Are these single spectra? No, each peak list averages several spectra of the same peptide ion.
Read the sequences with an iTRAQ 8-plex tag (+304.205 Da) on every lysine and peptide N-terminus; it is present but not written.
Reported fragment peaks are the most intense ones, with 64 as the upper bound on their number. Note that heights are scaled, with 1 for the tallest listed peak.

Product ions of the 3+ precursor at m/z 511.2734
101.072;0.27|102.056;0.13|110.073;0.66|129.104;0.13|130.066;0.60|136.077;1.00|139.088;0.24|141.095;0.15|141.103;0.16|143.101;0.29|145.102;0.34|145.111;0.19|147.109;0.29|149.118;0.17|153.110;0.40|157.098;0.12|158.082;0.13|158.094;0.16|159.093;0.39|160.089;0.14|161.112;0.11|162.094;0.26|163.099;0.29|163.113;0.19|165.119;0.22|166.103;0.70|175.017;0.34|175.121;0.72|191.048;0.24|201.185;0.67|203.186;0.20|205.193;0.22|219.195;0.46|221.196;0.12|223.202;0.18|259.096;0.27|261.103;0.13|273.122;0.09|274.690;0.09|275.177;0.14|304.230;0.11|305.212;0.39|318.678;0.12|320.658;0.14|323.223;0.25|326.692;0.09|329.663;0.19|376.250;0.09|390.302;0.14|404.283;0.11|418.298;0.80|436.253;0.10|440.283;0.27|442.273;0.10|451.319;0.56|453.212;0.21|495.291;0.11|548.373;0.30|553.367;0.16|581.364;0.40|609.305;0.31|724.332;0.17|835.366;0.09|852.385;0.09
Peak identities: {"136.077": "immonium Y", "418.298": "b1", "175.121": "y1", "581.364": "b2", "305.212": "whole tag", "609.305": "y5", "101.072": "immonium Q", "453.212": "y3", "724.332": "y6", "553.367": "a2", "158.094": "y1-NH3", "390.302": "a1", "835.366": "y7-NH3", "852.385": "y7", "273.122": "y2-NH3"}
Leading candidate: LYVQDGVYDR
Estimated confidence: secure, 99%
Alternatives: none
Molecular formula: C62[13C]7H106N17[15N]O21; Calculated monoisotopic mass: 1530.7985 Da; Intensity explained: 30%; Backbone bonds with an ion: 7 of 9; Order taken from the database: G6-V7, Y8-D9

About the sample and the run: Taxonomy: Escherichia coli. Tandem mass spectra were obtained by HCD.